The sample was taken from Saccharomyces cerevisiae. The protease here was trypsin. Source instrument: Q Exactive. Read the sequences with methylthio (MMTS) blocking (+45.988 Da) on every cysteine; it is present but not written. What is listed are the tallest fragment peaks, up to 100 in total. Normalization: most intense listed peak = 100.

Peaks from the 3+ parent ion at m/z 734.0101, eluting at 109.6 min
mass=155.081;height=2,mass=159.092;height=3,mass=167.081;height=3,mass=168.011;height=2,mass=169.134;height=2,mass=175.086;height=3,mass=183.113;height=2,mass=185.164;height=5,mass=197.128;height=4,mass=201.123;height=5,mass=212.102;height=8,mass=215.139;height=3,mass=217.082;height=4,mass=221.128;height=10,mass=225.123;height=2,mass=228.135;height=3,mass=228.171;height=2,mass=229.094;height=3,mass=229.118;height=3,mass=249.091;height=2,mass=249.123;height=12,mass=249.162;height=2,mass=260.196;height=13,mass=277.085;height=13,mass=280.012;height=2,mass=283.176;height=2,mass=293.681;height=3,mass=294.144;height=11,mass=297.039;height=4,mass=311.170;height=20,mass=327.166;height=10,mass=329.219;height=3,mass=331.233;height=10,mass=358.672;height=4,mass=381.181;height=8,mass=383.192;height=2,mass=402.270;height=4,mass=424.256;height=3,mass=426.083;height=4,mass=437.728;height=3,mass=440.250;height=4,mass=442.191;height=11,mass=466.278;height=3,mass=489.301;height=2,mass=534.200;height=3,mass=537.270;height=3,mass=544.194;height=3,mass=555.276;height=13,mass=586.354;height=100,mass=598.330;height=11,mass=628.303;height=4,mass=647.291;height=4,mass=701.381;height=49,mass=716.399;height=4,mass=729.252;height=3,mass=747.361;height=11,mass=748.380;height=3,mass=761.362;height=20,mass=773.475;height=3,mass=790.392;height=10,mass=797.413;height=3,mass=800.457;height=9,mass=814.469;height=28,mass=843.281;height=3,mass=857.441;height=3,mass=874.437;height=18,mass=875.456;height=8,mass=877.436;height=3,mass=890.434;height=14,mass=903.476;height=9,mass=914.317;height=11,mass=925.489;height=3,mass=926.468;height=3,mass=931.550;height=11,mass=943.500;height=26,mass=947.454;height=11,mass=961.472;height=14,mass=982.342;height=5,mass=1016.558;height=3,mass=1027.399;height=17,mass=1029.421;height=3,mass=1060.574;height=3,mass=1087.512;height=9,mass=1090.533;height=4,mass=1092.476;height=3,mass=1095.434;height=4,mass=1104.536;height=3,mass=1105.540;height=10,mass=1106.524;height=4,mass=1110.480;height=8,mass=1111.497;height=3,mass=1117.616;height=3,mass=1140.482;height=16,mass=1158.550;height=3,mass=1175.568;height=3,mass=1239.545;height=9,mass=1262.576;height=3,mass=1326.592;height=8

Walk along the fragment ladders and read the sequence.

For the precursor at m/z 734.0101 in charge state 3+, the neutral mass is 2199.008 Da.

With water plus a proton (19.018) as the starting point, the y ladder from the C-terminus reads:
y2 260.196: +241.178 = possibly K + L/I (order not shown)
y3 331.233: +71.037 = A
y4 402.270: +71.037 = A
y5 489.301: +87.031 = S
y6 586.354: +97.053 = P
y7 701.381: +115.027 = D
y8 814.469: +113.088 = L/I
y9 943.500: +129.031 = E
y10 1090.533: +147.033 = M(+15.99)
y11 1239.545: +149.012 = C(+45.99)
y12 1326.592: +87.047 = S
What remains between the final y ion and the whole peptide (MH+)? 873.42 = an unresolved gap

b ions: N-terminus first, starting mass one proton (1.007):
b2 228.171: +227.164 = possibly K + V (order not shown)
b3 329.219: +101.048 = T
b? 761.362: +432.143 = an unresolved gap
b? 874.437: +113.075 = L/I
b? 961.472: +87.035 = S
b? 1110.480: +149.008 = C(+45.99)

From these steps alone: [227.164]T[432.143]LSCM[+15.9949]ELDPSAA[241.178]. Leu and Ile weigh the same, so both are written L.

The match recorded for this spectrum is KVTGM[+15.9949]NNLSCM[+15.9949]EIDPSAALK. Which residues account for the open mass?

KV weighs 227.163, for the gap of 227.164.
GM[+15.9949]NN weighs 432.143, for the gap of 432.143.
LK weighs 241.179, for the gap of 241.178.
Calculated mass 2199.004 Da; observed 2199.008 Da.

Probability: 0.99
Marked peaks:
| m/z | ion |
|---|---|
| 183.11 | internal VT-H2O |
| 201.12 | internal VT |
| 228.14 | internal NL |
| 228.17 | b(2) |
| 229.09 | internal NN |
| 229.12 | internal ID |
| 249.09 | internal M[+15.9949]E-CO |
| 260.20 | y(2) |
| 277.09 | internal M[+15.9949]E |
| 293.68 | y(6)(2+) |
| 297.04 | internal CM[+15.9949] |
| 327.17 | internal PSAA |
| 329.22 | b(3) |
| 331.23 | y(3) |
| 381.18 | b(7)(2+) |
| 402.27 | y(4) |
| 426.08 | internal CM[+15.9949]E |
| 437.73 | b(8)(2+) |
| 440.25 | internal PSAAL |
| 489.30 | y(5) |
| 537.27 | y(10)-NH3(2+) |
| 586.35 | y(6) |
| 701.38 | y(7) |
| 761.36 | b(7) |
| 814.47 | y(8) |
| 874.44 | b(8) |
| 925.49 | y(9)-H2O |
| 926.47 | y(9)-NH3 |
| 943.50 | y(9) |
| 961.47 | b(9) |
| 1090.53 | y(10) |
| 1092.48 | b(10)-H2O |
| 1110.48 | b(10) |
| 1239.55 | y(11) |
| 1262.58 | y(12)-CH4SO |
| 1326.59 | y(12) |